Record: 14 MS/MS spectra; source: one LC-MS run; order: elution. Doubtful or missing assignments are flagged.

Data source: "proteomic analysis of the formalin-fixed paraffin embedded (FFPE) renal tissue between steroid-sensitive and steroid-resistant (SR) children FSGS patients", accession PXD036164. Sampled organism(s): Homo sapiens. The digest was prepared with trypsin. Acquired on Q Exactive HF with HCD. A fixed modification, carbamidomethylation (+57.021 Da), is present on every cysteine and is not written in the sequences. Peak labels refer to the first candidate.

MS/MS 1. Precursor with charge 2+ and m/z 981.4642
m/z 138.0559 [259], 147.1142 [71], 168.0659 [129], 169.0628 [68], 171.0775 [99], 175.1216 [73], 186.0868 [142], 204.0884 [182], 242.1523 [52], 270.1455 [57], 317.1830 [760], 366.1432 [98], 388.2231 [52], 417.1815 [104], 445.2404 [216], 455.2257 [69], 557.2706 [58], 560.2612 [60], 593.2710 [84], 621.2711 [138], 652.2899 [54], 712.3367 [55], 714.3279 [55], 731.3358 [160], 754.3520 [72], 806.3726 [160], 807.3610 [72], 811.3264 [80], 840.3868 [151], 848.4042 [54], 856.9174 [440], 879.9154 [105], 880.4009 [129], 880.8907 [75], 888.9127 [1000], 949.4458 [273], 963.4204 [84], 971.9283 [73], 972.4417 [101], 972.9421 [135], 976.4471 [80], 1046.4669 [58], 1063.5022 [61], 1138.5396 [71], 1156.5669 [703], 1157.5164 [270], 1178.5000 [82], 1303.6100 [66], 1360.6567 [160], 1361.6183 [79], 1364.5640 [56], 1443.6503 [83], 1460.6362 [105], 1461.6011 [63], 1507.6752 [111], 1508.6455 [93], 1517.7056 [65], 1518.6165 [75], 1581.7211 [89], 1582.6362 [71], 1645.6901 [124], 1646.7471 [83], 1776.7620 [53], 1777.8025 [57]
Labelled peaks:
888.91,y18^2+
317.18,y3
1156.57,y12
856.92,y18-CH4SO^2+
1360.66,y14
186.09,b2
621.27,int P[+15.9949]GVM[+15.9949]GF
972.94,p-NH3^2+
880.40,y18-NH3^2+
1507.68,y15
879.92,y18-H2O^2+
417.18,int P[+15.9949]GVM[+15.9949]
972.44,p-H2O^2+
171.08,int P[+15.9949]G
1646.75,y17-NH3
754.35,y15^2+
1138.54,y12-H2O
147.11,y1
455.23,b5
169.06,b2-NH3
1303.61,y13
270.15,int P[+15.9949]GV
242.15,int P[+15.9949]K
Suggested sequence: GQP[+15.9949]GVM[+15.9949]GFP[+15.9949]GP[+15.9949]KGANGEP[+15.9949]GK (speculative)

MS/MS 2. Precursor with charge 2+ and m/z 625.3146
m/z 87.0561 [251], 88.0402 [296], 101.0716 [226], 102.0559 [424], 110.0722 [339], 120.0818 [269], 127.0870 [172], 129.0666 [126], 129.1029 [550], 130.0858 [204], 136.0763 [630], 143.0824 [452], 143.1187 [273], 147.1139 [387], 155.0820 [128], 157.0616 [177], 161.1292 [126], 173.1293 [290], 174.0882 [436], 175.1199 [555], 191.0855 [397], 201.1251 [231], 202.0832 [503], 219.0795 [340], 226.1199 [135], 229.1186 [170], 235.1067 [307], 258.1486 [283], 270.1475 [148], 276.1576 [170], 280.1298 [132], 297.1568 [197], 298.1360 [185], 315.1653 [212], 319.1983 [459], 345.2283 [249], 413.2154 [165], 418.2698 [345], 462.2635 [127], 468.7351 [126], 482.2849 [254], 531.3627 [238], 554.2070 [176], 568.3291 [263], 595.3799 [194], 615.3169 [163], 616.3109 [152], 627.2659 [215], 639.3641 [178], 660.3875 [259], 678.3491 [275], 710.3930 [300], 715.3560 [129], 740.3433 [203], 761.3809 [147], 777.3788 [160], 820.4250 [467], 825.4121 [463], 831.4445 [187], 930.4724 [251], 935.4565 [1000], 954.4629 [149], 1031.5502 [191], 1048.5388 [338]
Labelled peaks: none
Suggested sequence: no reliable match

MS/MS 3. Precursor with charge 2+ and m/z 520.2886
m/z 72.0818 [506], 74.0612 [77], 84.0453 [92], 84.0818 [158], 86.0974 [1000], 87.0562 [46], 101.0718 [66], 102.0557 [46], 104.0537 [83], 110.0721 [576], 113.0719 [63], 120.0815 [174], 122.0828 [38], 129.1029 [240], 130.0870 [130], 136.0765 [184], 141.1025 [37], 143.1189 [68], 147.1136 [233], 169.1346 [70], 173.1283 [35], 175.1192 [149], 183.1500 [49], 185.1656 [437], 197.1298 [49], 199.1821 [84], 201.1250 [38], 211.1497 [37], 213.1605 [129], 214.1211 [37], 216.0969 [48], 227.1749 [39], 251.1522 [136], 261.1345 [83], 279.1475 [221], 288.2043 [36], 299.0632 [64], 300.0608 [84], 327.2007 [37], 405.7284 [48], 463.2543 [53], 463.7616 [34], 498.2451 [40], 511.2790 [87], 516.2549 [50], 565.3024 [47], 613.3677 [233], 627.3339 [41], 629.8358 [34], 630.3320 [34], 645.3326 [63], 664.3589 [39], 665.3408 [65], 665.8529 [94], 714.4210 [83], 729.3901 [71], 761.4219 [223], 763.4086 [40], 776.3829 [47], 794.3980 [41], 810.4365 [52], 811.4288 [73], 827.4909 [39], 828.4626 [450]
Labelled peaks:
86.10,Imm-L/I
110.07,Imm-H
72.08,Imm-V
129.10,y1-H2O
147.11,y1
761.42,y7
279.15,b2
84.08,Imm-K-NH3
251.15,a2
130.09,y1-NH3
511.28,p-H2O^2+
261.13,b2-H2O
104.05,Imm-M
74.06,Imm-T
169.13,int PV-CO
645.33,b6-H2O
197.13,int PV
565.30,y5
776.38,b7-H2O
794.40,b7
664.36,y6
Suggested sequence: [+27.9949]-IHPVSTMVK (good)
Intensity explained: 53%; Bonds covered: 5 of 8; Taxon: Homo sapiens; Order not shown by the fragments: I1-H2, S5-M7

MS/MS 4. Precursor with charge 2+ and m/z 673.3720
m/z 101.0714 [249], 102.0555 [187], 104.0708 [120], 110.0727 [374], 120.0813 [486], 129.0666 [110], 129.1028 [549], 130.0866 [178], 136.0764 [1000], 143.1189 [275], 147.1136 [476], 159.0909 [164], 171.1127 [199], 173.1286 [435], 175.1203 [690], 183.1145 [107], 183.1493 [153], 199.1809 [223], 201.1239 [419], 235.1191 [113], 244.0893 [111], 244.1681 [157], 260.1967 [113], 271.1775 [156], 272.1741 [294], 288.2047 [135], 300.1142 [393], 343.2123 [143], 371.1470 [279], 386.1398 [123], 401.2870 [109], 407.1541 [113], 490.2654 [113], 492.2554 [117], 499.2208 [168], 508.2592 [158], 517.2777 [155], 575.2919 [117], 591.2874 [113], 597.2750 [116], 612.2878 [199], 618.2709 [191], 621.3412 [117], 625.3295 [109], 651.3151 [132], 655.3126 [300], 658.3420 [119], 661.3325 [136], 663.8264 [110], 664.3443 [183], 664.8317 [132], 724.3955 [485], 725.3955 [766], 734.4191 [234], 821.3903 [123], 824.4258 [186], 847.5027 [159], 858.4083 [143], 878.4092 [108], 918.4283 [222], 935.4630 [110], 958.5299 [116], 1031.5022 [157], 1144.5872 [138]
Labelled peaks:
725.40,b7
129.10,y1-H2O
147.11,y1
300.11,b3
110.07,Imm-H
371.15,b4
101.07,Imm-Q
734.42,y6
612.29,b6
664.34,p-H2O^2+
130.09,y1-NH3
499.22,b5
847.50,y7
508.26,y4
621.34,y5
958.53,y8-NH3
Suggested sequence: [+27.9949]-DVGAQILLHSHK (good)
Intensity explained: 32%; Bonds covered: 7 of 11; Taxon: Homo sapiens; Order not shown by the fragments: D1-G3, H9-H11

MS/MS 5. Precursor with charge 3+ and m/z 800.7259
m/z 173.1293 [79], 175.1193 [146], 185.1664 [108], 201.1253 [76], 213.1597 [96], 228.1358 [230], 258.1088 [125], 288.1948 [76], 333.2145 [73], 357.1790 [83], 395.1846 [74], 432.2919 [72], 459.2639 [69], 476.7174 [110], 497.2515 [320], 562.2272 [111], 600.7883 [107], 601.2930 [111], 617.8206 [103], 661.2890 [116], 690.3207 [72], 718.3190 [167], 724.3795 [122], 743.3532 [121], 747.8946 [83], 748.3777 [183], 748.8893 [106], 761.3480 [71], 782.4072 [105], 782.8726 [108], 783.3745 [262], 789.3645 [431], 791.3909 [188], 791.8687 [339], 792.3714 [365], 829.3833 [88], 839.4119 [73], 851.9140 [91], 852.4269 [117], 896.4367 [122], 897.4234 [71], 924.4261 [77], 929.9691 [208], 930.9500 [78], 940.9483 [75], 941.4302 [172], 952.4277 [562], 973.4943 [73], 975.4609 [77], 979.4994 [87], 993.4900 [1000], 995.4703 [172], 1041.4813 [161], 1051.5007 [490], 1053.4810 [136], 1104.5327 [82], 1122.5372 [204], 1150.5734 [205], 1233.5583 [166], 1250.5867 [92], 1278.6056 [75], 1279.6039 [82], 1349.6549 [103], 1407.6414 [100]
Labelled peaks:
993.49,y9
952.43,b9
1051.50,b10
789.36,b8
497.25,y9^2+
228.14,int VQ
1150.57,b11
1122.54,y10
718.32,b7
1233.56,y11-NH3
258.11,int QE
896.44,y8
724.38,y6
562.23,b5
476.72,b9^2+
1349.65,y12
1407.64,b13
1250.59,y11
357.18,int VQE
1104.53,y10-H2O
1279.60,b12 13C
975.46,y9-H2O
924.43,a9
1278.61,b12
395.18,b8^2+
839.41,y7
333.21,y3
690.32,a7
Suggested sequence: K[+14.0157]DGSCGVAYVVQEPGDYEVSVK (fair); KD[+14.0157]GSCGVAYVVQEPGDYEVSVK (speculative)
Taxon: Homo sapiens

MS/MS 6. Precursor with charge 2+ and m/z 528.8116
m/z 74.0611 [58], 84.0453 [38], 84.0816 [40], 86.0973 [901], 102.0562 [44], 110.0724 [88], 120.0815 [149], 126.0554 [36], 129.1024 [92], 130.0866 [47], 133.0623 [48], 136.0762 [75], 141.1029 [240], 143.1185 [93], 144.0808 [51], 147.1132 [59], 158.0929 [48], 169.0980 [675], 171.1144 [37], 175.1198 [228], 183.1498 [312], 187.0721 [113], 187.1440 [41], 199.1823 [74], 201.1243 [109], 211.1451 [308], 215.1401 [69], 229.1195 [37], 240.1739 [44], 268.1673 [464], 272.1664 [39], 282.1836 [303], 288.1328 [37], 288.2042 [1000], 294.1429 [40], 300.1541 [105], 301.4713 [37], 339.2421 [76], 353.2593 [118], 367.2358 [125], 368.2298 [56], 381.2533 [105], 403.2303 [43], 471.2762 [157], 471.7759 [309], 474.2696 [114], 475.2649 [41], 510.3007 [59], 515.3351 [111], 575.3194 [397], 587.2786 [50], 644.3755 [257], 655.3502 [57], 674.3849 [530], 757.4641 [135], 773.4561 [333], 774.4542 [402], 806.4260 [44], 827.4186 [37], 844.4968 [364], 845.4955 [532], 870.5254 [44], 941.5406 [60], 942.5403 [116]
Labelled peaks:
86.10,Imm-L/I
644.38,y5
175.12,y1
757.46,y6
187.07,b2
515.34,y4
300.15,b3
158.09,y1-NH3
102.06,Imm-E
870.53,y7
84.05,Imm-E-H2O
Suggested sequence: GELLEAIK[+27.9949]R (tentative)

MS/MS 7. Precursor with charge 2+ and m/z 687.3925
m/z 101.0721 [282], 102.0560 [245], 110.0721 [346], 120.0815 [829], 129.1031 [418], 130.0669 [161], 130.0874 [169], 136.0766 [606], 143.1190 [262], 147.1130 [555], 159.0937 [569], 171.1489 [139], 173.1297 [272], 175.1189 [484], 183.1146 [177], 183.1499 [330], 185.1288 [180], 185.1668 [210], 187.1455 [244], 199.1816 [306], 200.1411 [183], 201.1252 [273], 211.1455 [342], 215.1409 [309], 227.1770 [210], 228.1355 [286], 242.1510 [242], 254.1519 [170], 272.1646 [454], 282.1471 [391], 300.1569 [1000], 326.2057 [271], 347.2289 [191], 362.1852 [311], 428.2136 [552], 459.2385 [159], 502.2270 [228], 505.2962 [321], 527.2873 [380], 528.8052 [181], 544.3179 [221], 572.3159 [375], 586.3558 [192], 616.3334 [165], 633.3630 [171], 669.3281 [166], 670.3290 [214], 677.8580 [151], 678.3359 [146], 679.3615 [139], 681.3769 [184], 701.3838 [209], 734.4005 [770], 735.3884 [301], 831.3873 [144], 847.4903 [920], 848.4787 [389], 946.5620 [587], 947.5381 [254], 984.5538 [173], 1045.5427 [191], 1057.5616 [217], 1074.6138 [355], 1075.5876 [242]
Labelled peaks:
300.16,b3
847.49,y8
734.40,y7
946.56,y9
147.11,y1
428.21,b4
272.16,a3
129.10,y1-H2O
282.15,b3-H2O
527.29,b5
1074.61,y10
505.30,y5
101.07,Imm-Q
347.23,y3
528.81,y10-H2O^2+
633.36,y6
130.09,y1-NH3
616.33,y6-NH3
Suggested sequence: [+27.9949]-GTIQVITQGTSLK (good)
Intensity explained: 39%; Bonds covered: 8 of 12; Taxon: Homo sapiens; Order not shown by the fragments: G1-I3, G9-T10, S11-L12

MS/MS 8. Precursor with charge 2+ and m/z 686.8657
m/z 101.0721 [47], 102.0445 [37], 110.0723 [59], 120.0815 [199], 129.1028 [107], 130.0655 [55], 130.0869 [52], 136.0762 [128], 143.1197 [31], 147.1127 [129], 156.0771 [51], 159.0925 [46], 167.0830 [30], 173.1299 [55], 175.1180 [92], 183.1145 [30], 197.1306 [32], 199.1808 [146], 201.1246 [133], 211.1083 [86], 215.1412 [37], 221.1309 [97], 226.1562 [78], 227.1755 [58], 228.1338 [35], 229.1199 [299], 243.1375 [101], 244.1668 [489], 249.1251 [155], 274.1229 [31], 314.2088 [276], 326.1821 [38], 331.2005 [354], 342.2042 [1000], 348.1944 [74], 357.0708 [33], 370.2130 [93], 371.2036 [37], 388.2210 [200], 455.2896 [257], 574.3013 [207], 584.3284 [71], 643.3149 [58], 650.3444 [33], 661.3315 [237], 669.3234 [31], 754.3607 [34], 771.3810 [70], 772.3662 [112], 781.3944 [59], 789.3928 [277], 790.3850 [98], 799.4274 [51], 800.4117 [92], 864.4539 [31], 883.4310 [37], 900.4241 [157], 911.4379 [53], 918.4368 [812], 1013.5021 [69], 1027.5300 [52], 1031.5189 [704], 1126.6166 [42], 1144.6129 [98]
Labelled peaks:
342.20,b3
918.44,y8
1031.52,y9
244.17,y2
331.20,y3
229.12,b2
789.39,y7
314.21,a3
455.29,b4
661.33,y6
574.30,y5
388.22,y4
900.42,y8-H2O
199.18,int II-CO
201.12,a2
147.11,y1
772.37,y7-NH3
129.10,y1-H2O
243.14,int IE
1144.61,y10
370.21,y4-H2O
211.11,b2-H2O
226.16,y2-H2O
584.33,b5
771.38,y7-H2O
1013.50,y9-H2O
227.18,int II
643.31,y6-H2O
130.09,y1-NH3
799.43,b7
101.07,Imm-Q
159.09,Imm-W
215.14,int IE-CO
Suggested sequence: [+27.9949]-TVIIEQSWGSPK (good)
Intensity explained: 79%; Bonds covered: 10 of 11; Taxon: Homo sapiens; Order not shown by the fragments: T1-V2

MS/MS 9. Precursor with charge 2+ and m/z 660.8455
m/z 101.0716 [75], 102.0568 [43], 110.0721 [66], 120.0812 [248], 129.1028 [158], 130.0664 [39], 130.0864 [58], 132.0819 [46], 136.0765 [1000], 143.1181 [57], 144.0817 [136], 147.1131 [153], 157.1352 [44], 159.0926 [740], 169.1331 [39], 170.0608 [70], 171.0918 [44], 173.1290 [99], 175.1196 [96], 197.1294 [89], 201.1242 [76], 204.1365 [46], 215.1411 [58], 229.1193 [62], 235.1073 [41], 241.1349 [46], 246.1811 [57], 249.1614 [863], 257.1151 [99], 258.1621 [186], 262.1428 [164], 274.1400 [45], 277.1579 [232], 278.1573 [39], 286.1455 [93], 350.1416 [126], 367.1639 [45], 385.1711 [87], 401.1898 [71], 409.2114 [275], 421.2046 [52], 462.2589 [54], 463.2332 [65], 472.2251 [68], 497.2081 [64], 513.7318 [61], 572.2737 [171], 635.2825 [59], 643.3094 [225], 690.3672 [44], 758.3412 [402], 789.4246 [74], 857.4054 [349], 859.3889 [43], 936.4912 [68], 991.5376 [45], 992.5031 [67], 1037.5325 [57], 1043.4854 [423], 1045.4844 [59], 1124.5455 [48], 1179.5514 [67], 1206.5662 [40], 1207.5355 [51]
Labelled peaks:
120.08,Imm-F
129.10,y1-H2O
147.11,y1
257.12,b2
385.17,b3
101.07,Imm-Q
789.42,y7
936.49,y8
229.12,a2
130.09,y1-NH3
246.18,y2
462.26,y4
367.16,b3-H2O
690.37,y6
Suggested sequence: [+27.9949]-DLQFVEVTDVK (speculative)

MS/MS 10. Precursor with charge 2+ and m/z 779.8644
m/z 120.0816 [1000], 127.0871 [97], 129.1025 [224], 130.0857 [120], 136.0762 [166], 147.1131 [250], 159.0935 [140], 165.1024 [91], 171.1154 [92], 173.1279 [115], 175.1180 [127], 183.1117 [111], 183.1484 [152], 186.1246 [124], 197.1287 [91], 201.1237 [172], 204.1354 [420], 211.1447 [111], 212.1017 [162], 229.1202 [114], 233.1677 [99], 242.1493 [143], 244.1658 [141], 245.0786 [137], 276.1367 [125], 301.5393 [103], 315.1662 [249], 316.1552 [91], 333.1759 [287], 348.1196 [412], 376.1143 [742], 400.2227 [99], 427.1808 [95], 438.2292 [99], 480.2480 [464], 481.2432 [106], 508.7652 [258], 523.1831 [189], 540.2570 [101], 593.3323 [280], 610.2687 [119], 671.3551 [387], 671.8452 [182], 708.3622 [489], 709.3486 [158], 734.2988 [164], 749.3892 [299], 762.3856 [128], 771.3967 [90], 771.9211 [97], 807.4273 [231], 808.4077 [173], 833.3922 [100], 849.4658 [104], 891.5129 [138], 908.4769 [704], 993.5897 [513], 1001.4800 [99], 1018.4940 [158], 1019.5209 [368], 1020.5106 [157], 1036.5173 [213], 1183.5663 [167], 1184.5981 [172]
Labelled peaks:
120.08,Imm-F
376.11,b3
908.48,y8
708.36,y6
480.25,y4
204.14,y2
348.12,a3
1019.52,y9-NH3
333.18,y3
593.33,y5
147.11,y1
315.17,y3-H2O
807.43,y7
129.10,y1-H2O
523.18,b4
201.12,int TV
245.08,b2
276.14,int FQ
186.12,y2-H2O
130.09,y1-NH3
173.13,int TV-CO
229.12,int DL
183.11,int TV-H2O
316.16,y3-NH3
Suggested sequence: [+27.9949]-TDMFQTVDLFEGK (good)
Intensity explained: 55%; Bonds covered: 11 of 12; Taxon: Homo sapiens; Order not shown by the fragments: T1-D2

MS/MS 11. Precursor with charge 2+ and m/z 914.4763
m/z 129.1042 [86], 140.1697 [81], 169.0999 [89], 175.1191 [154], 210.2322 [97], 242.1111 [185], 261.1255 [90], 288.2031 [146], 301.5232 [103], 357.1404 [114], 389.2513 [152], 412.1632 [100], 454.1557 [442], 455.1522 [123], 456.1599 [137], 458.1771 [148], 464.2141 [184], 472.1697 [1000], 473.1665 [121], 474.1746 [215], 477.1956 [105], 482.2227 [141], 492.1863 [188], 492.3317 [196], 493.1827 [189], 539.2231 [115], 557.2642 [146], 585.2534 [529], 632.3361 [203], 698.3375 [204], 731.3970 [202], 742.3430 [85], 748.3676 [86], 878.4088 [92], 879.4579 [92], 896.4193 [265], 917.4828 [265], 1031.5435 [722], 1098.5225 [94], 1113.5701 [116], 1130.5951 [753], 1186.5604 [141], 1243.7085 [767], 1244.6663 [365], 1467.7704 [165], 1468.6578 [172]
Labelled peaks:
472.17,b4
1130.60,y9
585.25,b5
454.16,b4-H2O
917.48,y7
698.34,b6
632.34,y5
731.40,y6
242.11,b2
175.12,y1
389.25,y3
288.20,y2
1113.57,y9-NH3
357.14,b3
Suggested sequence: [+27.9949]-VNDDIIVNWVNETLR (good)
Intensity explained: 44%; Bonds covered: 11 of 14; Taxon: Homo sapiens; Order not shown by the fragments: V1-N2, V7-N8, N11-E12

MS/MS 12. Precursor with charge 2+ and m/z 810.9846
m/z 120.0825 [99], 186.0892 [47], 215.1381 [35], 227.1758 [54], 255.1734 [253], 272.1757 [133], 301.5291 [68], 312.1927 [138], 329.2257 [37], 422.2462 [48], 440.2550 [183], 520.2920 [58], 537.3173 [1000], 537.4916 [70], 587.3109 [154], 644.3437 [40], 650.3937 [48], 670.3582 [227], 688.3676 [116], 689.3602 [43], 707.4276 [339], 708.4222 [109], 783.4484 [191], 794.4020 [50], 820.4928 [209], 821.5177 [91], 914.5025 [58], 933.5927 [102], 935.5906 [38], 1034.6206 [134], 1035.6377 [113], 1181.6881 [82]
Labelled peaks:
537.32,y5
707.43,y7
255.17,b2
670.36,b6-H2O
820.49,y8
783.45,b7-H2O
440.26,b4
587.31,b5
312.19,b3
1034.62,y10
272.18,y2
688.37,b6
933.59,y9
120.08,Imm-F
1181.69,b11
520.29,y5-NH3
227.18,a2
650.39,y6
422.25,b4-H2O
186.09,int GQ
215.14,int TL
Suggested sequence: [+27.9949]-LLGQFTLIGIPPAPR (good)
Intensity explained: 84%; Bonds covered: 11 of 14; Taxon: Homo sapiens; Order not shown by the fragments: L1-L2, P12-A13, P14-R15

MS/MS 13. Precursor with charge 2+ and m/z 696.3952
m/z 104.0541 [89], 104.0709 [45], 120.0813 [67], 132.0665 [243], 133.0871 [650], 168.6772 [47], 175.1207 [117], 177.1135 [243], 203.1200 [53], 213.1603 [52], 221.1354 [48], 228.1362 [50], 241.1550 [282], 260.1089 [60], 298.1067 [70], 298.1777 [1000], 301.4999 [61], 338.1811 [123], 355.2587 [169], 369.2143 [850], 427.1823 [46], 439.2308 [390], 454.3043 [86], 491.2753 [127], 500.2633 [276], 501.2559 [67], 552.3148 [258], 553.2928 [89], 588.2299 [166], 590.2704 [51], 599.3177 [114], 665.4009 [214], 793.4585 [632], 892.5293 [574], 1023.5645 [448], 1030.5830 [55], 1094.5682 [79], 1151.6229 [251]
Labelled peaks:
298.18,b3
369.21,b4
793.46,y6
892.53,y7
1023.56,y8
439.23,y3
241.16,b2
500.26,b5
552.31,y4
1151.62,y10
665.40,y5
338.18,y2
175.12,y1
599.32,b6
104.05,Imm-M
454.30,int VQII
260.11,int GAM
213.16,a2
228.14,int VQ
Suggested sequence: [+27.9949]-IVGAMVQIITYR (good)
Intensity explained: 71%; Bonds covered: 10 of 11; Taxon: Homo sapiens; Order not shown by the fragments: I1-V2

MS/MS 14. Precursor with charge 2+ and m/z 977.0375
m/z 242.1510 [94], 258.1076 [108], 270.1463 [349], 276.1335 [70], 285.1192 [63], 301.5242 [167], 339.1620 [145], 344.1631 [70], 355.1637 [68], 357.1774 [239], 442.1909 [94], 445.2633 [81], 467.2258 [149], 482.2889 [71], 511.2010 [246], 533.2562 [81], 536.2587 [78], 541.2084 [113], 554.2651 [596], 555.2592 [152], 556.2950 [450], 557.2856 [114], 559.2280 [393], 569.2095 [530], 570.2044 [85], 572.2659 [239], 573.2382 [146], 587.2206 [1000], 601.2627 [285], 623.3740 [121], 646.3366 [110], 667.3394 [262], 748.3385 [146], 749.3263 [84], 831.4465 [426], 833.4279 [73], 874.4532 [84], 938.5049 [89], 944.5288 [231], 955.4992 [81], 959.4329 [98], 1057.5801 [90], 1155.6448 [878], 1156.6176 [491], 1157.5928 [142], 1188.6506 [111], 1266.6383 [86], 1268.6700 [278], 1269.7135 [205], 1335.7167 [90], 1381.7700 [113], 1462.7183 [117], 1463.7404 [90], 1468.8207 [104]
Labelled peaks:
1155.64,y11
554.27,b5-H2O
270.15,b2
667.34,b6-H2O
357.18,b3
572.27,b5
467.23,b4-H2O
339.16,b3-H2O
623.37,int PAIVEL
1381.77,y13
646.34,y6
1468.82,y14
242.15,a2
874.45,y8
533.26,y5
Suggested sequence: [+27.9949]-QLSQSLLPAIVELAEDAK (tentative)